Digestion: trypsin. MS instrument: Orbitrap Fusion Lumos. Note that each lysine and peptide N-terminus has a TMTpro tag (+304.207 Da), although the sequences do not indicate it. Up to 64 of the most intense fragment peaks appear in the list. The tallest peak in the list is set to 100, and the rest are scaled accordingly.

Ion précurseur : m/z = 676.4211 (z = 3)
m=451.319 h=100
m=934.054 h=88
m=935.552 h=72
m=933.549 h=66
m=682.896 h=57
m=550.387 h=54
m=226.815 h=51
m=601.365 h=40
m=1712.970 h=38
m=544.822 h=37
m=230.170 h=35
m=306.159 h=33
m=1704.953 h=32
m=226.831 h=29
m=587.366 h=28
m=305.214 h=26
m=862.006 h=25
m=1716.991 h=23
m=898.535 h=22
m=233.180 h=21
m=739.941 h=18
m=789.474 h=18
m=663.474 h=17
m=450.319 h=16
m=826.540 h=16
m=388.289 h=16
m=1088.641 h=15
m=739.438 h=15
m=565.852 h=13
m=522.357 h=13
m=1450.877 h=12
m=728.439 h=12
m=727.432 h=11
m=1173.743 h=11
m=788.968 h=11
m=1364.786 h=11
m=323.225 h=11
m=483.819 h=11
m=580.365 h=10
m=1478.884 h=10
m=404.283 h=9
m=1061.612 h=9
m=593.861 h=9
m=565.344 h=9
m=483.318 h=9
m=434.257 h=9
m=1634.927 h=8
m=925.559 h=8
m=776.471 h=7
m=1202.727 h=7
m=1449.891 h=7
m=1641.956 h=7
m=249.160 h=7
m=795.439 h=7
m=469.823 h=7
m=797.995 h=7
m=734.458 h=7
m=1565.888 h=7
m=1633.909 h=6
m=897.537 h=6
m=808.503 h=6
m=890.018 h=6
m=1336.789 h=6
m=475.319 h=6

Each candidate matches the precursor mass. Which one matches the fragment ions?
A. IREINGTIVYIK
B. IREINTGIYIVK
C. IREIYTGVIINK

It's B: IREINTGIYIVK. Matches (b and y ions) = 7 for A, 12 for B and 3 for C.

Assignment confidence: confident
Ions assigned: y1 451.319, y2 550.387, y3 663.474, y4 826.540, y10²⁺ 727.432, b7 1088.641, b7²⁺ 544.822, b8²⁺ 601.365, b9 1364.786, b9²⁺ 682.896, b10²⁺ 739.438, b11²⁺ 788.968, a9 1336.789, cleaved tag 305.214, b10²⁺ iso1 739.941, b11²⁺ iso1 789.474